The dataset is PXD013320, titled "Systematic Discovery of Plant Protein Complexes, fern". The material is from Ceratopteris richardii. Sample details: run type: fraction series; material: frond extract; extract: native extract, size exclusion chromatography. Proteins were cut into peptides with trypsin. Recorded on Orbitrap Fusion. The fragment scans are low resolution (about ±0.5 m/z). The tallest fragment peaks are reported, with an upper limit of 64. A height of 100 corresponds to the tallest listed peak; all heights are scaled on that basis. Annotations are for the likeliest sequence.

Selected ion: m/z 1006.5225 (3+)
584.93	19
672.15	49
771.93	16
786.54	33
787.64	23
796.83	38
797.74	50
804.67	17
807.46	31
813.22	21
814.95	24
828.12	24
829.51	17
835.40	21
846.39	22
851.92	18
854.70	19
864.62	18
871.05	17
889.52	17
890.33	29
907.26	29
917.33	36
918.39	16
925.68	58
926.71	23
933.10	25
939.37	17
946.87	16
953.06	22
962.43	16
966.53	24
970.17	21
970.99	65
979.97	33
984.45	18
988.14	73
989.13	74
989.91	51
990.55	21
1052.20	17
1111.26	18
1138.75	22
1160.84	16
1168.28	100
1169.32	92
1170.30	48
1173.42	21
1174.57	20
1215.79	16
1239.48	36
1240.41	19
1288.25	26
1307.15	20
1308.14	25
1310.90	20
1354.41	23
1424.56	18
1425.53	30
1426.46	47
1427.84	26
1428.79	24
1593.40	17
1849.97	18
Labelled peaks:
y6+: 672.15
y12+: 1168.28
y13+ +A: 1239.48
y18++: 796.83
b9+: 846.39
b16+: 1425.53
b20++: 854.70
b21++ +A: 890.33
b22++ +A: 925.68
b28++: 1173.42
b31++ +PAV: 1307.15
b10+ or y21++: 917.33
y12+ M+1: 1169.32
y13+ M+1: 1240.41
Proposed sequence: ELGVSAAAFAPAVVAAPGGAAAPAADAAPAVEEK, 90%
Modified residues: none; Chemical formula: C134H213N35O44; Calculated mass: 3016.5506 Da; Precursor error: -1.6 ppm; Share of listed intensity explained: 30%; Backbone bonds with an ion: 7 of 33; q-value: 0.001; From protein: 50S ribosomal protein L12, chloroplastic (KP509_11G086700, A0A8T2TV37); Location: 86-119; Protein's organism: Ceratopteris richardii; Order taken from the database: E1-F9, A10-A16, P17-A20, P23-A28, P29-V31, E32-K34